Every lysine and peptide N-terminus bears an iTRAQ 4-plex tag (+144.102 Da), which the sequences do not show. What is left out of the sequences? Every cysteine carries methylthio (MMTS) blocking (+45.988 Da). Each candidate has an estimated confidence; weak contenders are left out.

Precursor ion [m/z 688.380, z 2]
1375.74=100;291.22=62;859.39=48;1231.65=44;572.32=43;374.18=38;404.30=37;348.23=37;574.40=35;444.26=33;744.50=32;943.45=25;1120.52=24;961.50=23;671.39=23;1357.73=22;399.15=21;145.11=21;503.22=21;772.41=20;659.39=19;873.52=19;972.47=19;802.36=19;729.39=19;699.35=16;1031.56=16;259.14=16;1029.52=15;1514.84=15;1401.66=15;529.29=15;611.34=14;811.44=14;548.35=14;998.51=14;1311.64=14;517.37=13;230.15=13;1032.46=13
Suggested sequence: NDEEGLGLLK, probability 99%
Molecular formula: C54[13C]6H102N14[15N]2O20; Theoretical neutral mass: 1374.7598 Da; Matched intensity: 30%; Organism: Acidithiobacillus ferrooxidans; Residues whose order the peaks leave open: N1-D2, G5-L6
Assigned peaks:
1375.74=100 n/a;291.22=62 y1;859.39=48 b7;1231.65=44 n/a;572.32=43 n/a;374.18=38 b2;404.30=37 y2;348.23=37 n/a;574.40=35 y4;444.26=33 n/a;744.50=32 y6;943.45=25 n/a;1120.52=24 n/a;961.50=23 n/a;671.39=23 n/a;1357.73=22 n/a;399.15=21 n/a;145.11=21 n/a;503.22=21 b3;772.41=20 n/a;659.39=19 n/a;873.52=19 n/a;972.47=19 b8;802.36=19 b6;729.39=19 n/a;699.35=16 n/a;1031.56=16 n/a;259.14=16 n/a;1029.52=15 n/a;1514.84=15 n/a;1401.66=15 n/a;529.29=15 n/a;611.34=14 n/a;811.44=14 n/a;548.35=14 n/a;998.51=14 n/a;1311.64=14 n/a;517.37=13 n/a;230.15=13 n/a;1032.46=13 n/a

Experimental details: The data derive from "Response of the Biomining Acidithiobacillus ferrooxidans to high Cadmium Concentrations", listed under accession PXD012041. Taxonomy: Acidithiobacillus ferrooxidans ATCC 53993. Experimental condition: strain: ATCC 53993; material: cells; itraq mix: control (114), adapted to 100 mM CdSO4 (115), 60 min shock in 75 mM CdSO4 (116). Protein digestion was performed with trypsin. For these measurements the instrument was TripleTOF 5600.